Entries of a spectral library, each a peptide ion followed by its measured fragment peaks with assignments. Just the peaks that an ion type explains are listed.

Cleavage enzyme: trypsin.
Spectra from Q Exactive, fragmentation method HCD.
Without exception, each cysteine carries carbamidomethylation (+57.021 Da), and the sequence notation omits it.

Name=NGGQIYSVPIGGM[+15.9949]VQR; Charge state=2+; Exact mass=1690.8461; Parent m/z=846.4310
n,m/z,intensidade,atribuição
1,101.071,5,Imm-Q
2,136.076,5,Imm-Y
3,155.046,3,b_2-17
4,172.072,13,b_2
5,175.120,5,y_1
6,186.088,5,GQ internal
7,212.066,5,b_3-17
8,229.093,16,b_3
9,243.109,13,GGQ internal
10,329.158,5,a_4
11,339.143,7,b_4-18
12,340.124,18,b_4-17
13,356.193,5,GGQI internal
14,357.152,47,b_4
15,452.229,3,b_5-18
16,453.209,9,b_5-17
17,470.235,13,b_5
18,616.279,5,b_6-17
19,633.302,3,b_6
20,663.322,9,y_6
21,801.393,3,b_8-18
22,809.462,96,y_8-64
23,873.461,100,y_8
24,908.531,11,y_9-64
25,972.526,12,y_9
26,995.567,32,y_10-64
27,1059.559,26,y_10
28,1158.627,47,y_11-64
29,1222.622,28,y_11
30,1271.707,13,y_12-64
31,1335.698,8,y_12
Estimated probability: 99%

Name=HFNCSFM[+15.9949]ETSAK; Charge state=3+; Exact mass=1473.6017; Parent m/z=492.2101
n,m/z,intensidade,atribuição
1,110.072,35,Imm-H
2,120.081,100,Imm-F
3,129.103,22,y_1-18
4,130.086,15,y_1-17
5,133.043,15,Imm-C(cam)
6,147.113,28,y_1
7,218.151,13,y_2
8,285.135,23,b_2
9,305.184,20,y_3
10,381.166,29,b_3-18
11,406.231,23,y_4
12,517.262,13,y_5-18
13,535.272,14,y_5
14,559.208,21,b_4
15,618.308,31,y_6-64
16,628.225,24,b_5-18
17,646.237,13,b_5
18,682.307,24,y_6
Estimated probability: 99%

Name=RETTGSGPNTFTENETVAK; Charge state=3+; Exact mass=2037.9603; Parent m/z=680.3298
n,m/z,intensidade,atribuição
1,120.081,45,Imm-F
2,129.102,18,y_1-18
3,130.086,20,y_1-17
4,147.112,28,y_1
5,212.102,20,PN internal
6,218.151,35,y_2
7,393.691,18,b_8^2
8,492.230,31,b_10-18^2
9,501.234,14,b_10^2
10,632.300,34,b_6
11,661.343,31,y_6
12,689.320,100,b_7
13,790.389,43,y_7
14,891.442,92,y_8
15,900.411,35,b_9
16,983.437,19,b_10-18
17,1001.454,17,b_10
18,1038.497,41,y_9
Estimated probability: 99%